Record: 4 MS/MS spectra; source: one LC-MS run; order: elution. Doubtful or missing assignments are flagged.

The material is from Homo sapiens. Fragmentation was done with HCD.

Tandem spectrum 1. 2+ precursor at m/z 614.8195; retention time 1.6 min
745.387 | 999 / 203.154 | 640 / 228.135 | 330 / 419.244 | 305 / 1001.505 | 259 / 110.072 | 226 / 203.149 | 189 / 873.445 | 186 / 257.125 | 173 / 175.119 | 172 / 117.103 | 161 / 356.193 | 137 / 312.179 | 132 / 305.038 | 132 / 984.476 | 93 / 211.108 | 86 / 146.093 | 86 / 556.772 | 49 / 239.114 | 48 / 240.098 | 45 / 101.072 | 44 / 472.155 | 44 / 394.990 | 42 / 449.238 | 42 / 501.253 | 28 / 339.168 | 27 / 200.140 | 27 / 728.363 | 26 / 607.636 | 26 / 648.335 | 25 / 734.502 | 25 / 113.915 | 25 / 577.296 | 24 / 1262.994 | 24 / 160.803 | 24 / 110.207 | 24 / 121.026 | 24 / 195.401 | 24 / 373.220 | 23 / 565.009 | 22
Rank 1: VQQQPAQHHR - 99%
Protein match: Zinc finger protein 281 (ZNF281, Q9Y2X9)
Peak identities:
101.072  immonium Q
110.072  immonium H
175.119  y1
200.140  a2
211.108  b2-NH3
228.135  b2
257.125  internal QQ
312.179  y2
339.168  b3-NH3
356.193  b3
449.238  y3
501.253  y8^2
556.772  y9-NH3^2
577.296  y4
648.335  y5
728.363  y6-NH3
745.387  y6
873.445  y7
984.476  y8-NH3
1001.505  y8

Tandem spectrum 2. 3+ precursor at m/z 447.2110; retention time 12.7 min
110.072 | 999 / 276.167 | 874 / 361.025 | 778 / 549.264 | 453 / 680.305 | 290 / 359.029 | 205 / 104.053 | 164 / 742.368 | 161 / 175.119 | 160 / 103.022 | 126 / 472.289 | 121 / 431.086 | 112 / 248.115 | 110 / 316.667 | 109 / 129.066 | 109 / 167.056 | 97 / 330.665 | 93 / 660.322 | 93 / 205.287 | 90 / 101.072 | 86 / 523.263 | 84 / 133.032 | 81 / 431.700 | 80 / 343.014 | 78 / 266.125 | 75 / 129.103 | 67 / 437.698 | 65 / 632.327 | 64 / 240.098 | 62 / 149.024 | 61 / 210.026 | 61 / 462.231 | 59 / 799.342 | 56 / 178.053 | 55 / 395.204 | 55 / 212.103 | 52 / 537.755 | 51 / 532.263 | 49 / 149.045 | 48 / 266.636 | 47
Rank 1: GAHSLGHMSADTR - 99%
Protein match: Transcription factor 20 (TCF20, Q9UGU0)
Peak identities:
101.072  a2
104.053  immonium M
110.072  immonium H
129.066  b2
175.119  y1
248.115  b3-H2O
266.125  b3
276.167  y2
330.665  b7^2
395.204  internal HSLG
437.698  y8^2
462.231  y4
523.263  b6
537.755  y10^2
549.264  y5
632.327  a7
660.322  b7
680.305  y6

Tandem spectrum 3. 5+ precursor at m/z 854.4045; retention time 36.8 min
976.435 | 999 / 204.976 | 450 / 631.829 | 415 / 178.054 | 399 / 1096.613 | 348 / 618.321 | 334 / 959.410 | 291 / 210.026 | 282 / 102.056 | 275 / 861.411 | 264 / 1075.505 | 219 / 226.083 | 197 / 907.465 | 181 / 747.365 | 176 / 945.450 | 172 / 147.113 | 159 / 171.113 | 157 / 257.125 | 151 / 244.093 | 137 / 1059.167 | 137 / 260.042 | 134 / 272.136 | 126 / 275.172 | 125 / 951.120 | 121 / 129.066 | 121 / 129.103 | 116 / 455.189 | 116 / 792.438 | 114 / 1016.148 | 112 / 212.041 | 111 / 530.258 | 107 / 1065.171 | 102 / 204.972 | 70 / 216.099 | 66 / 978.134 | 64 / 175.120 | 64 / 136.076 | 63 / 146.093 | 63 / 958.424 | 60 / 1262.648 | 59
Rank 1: IAC(+57.02)KRDPEQAKEEPGHIPTQHVEEAVNEVDNENTQQK - 60%
Peak identities:
102.056  immonium E
129.103  y1-H2O
147.113  y1
275.172  y2
618.321  y5
747.365  y6
861.411  y7
958.424  y8-H2O
959.410  y8-NH3
976.435  y8
1075.505  y9

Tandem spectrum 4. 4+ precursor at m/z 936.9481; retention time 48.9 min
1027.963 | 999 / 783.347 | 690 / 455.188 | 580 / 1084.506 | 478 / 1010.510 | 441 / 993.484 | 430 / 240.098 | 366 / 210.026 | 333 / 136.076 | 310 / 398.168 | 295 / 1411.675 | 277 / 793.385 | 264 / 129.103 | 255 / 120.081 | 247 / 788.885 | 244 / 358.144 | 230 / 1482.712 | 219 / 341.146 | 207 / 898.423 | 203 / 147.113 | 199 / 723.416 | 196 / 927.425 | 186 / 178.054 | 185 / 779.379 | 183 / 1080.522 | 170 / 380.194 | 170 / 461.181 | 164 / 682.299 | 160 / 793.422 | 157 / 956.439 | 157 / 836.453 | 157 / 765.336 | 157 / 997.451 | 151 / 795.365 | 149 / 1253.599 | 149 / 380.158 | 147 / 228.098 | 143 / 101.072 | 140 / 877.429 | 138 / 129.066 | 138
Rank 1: (+43.01)-VGEKLEHMGNTPLKIGSDGSQEDAKEDGFGSEVIK - 55%
Peak identities:
101.072  immonium Q
120.081  immonium F
129.103  y1-H2O
147.113  y1
380.194  internal LEH
836.453  y8
898.423  y17^2
1027.963  y20^2
1080.522  y10
1084.506  y21^2